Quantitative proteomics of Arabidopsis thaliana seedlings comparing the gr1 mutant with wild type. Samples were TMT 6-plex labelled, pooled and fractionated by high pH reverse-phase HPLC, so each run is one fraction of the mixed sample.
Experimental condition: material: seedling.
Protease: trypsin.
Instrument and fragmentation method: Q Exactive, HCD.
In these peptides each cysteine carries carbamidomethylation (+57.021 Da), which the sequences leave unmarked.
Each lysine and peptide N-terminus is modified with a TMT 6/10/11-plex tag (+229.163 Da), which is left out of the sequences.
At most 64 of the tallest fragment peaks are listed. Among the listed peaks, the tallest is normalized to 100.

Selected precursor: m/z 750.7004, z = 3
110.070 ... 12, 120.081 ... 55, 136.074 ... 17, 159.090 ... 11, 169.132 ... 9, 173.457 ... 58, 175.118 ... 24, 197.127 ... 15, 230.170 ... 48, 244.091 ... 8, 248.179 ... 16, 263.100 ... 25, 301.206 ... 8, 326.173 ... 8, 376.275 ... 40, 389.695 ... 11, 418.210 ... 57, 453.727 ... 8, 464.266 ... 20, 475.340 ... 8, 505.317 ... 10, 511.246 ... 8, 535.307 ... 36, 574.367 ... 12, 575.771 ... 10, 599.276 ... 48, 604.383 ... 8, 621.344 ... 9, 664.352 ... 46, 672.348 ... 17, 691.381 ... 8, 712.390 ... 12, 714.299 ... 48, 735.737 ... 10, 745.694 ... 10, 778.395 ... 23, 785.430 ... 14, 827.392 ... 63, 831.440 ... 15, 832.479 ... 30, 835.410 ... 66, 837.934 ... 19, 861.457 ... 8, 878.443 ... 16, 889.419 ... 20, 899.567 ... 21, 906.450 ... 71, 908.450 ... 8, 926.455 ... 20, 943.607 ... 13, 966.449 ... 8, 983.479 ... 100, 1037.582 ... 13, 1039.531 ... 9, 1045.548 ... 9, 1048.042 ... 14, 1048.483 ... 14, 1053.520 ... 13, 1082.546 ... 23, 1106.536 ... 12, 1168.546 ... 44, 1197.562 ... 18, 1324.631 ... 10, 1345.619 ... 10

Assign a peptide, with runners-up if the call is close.
AYAENGAFDVGVLDSSSYR, 0.99

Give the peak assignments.
immonium F	120.081
immonium Y	136.074
y(1)	175.118
intact tag	230.170
int EN	244.091
int FD	263.100
b(1)	301.206
b(2)	464.266
b(3)	535.307
y(5)	599.276
b(4)	664.352
y(6)	714.299
b(5)	778.395
y(7)	827.392
b(6)	835.410
b(7)-NH3	889.419
b(7)	906.450
y(8)-H2O	908.450
y(8)	926.455
y(9)-NH3	966.449
y(9)	983.479
b(8)	1053.520
y(10)	1082.546
b(9)	1168.546
y(11)	1197.562
b(11)	1324.631

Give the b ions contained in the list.
b1, b2, b3, b4, b5, b6, b7, b8, b9 and b11.

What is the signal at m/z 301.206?
For m/z 301.206, the assignment is b(1): the first residue (A), charge 1+.